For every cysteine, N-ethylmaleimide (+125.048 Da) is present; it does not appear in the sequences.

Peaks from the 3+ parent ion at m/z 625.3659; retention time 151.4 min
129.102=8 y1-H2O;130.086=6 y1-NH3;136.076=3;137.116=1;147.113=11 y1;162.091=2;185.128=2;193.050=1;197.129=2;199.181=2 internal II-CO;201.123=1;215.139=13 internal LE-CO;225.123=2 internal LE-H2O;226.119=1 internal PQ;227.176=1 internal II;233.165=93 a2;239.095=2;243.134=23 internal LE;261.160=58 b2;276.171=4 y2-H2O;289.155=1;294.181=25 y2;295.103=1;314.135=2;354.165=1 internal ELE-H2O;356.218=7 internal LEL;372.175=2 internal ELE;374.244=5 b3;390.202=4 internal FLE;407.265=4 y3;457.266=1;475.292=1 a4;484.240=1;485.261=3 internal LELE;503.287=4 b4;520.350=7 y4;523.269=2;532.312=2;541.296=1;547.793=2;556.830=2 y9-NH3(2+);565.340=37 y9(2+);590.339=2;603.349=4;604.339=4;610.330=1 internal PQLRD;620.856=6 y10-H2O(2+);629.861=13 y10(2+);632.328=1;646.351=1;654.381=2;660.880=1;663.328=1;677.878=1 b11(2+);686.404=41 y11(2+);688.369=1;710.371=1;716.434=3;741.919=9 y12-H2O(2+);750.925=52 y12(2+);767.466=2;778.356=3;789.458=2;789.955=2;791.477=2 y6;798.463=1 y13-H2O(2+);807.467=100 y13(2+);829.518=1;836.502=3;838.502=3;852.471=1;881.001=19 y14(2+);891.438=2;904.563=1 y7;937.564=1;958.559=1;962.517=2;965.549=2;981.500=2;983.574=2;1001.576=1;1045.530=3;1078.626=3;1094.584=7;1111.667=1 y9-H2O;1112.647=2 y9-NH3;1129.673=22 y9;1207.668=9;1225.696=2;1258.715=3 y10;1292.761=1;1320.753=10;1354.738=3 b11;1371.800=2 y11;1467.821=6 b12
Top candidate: LFLELEPQLRDIIFK
Estimated confidence: secure, 99%
Close rivals: none
Modifications: none; Molecular formula: C90H144N20O23; Monoisotopic mass: 1873.0713 Da; Precursor error: +2.4 ppm; Explained intensity: 84%; Bond coverage: 12 of 14; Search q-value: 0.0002; Order not fixed by the main ion series: P7-Q8, R10-D11

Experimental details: The sample under study is from Drosophila melanogaster. The digest was prepared with trypsin. MS/MS on Q Exactive Plus, fragmentation by HCD.